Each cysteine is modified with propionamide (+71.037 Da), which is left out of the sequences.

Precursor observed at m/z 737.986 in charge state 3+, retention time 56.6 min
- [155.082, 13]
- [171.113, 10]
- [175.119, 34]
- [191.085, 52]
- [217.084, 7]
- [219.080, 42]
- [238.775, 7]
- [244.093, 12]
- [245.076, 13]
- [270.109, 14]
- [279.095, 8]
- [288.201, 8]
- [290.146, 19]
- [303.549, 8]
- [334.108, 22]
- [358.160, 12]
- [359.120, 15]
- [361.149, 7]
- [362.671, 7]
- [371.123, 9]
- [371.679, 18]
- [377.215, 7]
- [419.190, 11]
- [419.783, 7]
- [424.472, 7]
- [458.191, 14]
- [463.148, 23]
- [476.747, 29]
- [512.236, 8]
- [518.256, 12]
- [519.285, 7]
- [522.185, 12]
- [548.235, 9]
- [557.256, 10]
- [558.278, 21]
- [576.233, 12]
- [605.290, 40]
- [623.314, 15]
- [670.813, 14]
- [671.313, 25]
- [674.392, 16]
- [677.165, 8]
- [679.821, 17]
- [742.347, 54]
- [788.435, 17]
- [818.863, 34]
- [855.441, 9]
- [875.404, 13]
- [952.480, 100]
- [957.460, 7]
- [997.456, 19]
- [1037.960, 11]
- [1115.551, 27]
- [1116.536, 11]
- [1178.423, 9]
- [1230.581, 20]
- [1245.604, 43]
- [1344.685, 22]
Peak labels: y1+ = 175.119 | y2+ = 290.146 | y3+ = 419.190 | y4+ = 518.256 | y5+ = 605.290 | y6+ = 742.347 | y6++ = 371.679 | y7+ = 855.441 | y8+ = 952.480 | y8++ = 476.747 | y9+ = 1115.551 | y9++ = 558.278 | y10+ = 1230.581 | y11++ = 679.821 | y13++ = 818.863 | y14++ = 875.404 | y16++ = 997.456 | b2+ = 219.080 | b3+ = 334.108 | b4+ = 463.148 | b5+ = 576.233 | y6-H2O++ = 362.671 | y11-H2O++ = 670.813 | y11-NH3++ = 671.313 | b2-CH4SO+ = 155.082 | b3-CH4SO+ = 270.109 | b5-CH4SO+ = 512.236 | a2+ = 191.085 | a5+ = 548.235 | internal DE-CO = 217.084 | internal DQ = 244.093 | internal DE = 245.076 | internal DEL = 358.160 | internal DQD = 359.120 | internal YDQD = 522.185
Best candidate: M(+15.99)ADELYDQDYPIHSVEDR
Certainty: 99%
Could also be: none
Calculated monoisotopic mass: 2210.9426 Da
Share of listed intensity explained: 75%
Backbone bonds with an ion: 15 of 17
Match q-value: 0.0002
Neutral mass: 2210.936 Da
Stretches of unproven order: M1-A2, Y6-D7

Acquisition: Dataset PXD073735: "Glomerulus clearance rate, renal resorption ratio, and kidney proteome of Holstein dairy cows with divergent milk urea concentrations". The sample was prepared from Bos taurus. The sample: strain: German Holstein; material: kidney cortex and medulla; medium: total mixed ration, 15% crude protein. The protease used was trypsin. The experiment used Q Exactive HF as its mass spectrometer.